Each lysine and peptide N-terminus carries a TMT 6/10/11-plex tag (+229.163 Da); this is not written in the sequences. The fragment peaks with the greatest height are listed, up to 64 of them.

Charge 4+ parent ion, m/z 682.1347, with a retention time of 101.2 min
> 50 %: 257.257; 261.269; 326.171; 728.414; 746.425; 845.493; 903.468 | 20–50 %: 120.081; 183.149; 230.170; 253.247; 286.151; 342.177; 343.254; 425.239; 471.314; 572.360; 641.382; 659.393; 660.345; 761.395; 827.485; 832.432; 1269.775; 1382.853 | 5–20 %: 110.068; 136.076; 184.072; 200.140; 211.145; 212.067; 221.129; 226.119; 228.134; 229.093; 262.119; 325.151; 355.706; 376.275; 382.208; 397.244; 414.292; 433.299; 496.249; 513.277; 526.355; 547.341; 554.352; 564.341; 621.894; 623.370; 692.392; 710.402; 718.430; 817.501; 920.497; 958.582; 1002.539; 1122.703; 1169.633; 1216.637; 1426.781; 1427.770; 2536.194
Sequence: unidentified

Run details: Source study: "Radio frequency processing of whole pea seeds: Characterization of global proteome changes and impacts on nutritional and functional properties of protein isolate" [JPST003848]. The biological source of the sample is Lathyrus oleraceus subsp. oleraceus. Sample conditions: material: seed protein isolate. The digesting enzyme was trypsin. Note that the instrument was Q Exactive.